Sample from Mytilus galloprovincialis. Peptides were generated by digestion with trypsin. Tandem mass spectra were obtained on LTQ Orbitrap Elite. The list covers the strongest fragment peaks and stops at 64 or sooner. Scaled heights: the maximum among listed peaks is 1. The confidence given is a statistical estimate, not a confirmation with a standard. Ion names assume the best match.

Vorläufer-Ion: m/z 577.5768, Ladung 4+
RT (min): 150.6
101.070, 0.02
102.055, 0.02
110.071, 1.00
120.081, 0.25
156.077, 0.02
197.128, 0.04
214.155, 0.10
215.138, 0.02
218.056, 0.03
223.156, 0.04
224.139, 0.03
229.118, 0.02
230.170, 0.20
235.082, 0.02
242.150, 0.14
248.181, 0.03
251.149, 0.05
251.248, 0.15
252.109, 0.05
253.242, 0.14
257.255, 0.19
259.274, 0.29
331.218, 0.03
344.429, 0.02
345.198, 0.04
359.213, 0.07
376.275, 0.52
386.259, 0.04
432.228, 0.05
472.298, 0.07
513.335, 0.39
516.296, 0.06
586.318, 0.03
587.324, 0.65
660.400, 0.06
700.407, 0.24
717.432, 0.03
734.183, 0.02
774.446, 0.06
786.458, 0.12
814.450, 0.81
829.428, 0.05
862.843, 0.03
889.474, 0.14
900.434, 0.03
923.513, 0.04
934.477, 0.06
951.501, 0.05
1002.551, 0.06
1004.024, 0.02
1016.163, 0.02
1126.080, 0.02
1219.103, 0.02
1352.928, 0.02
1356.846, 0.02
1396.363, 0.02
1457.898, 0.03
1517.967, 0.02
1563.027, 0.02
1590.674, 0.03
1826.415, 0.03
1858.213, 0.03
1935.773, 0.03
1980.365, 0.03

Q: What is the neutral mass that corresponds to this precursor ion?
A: Neutral mass: 2306.278 Da; formula: (m/z − 1.00728) × 4.

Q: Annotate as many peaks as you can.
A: 101.070 [imm Q] | 102.055 [imm E] | 110.071 [imm H] | 120.081 [imm F] | 214.155 [internal-LQ-CO] | 223.156 [internal-HL-CO] | 229.118 [internal-ID] | 230.170 [intact tag] | 242.150 [internal-LQ] | 251.149 [internal-HL] | 252.109 [internal-NH] | 331.218 [a1] | 359.213 [b1] | 376.275 [y1] | 472.298 [b2] | 513.335 [y2] | 587.324 [b3] | 660.400 [y3] | 700.407 [b4] | 774.446 [y4] | 786.458 [a5] | 814.450 [b5] | 889.474 [y5] | 923.513 [a6] | 934.477 [b6-NH3] | 951.501 [b6] | 1002.551 [y6]

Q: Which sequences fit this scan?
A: (+229.16)-EIDINHLQIIDNFHK(+229.16)
P(correct): 0.99

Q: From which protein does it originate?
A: Cytoplasmic FMR1-interacting protein (MGAL_10B046681, A0A8B6F6V7), residues 587 to 601.

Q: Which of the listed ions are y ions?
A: y1, y2, y3, y4, y5 and y6.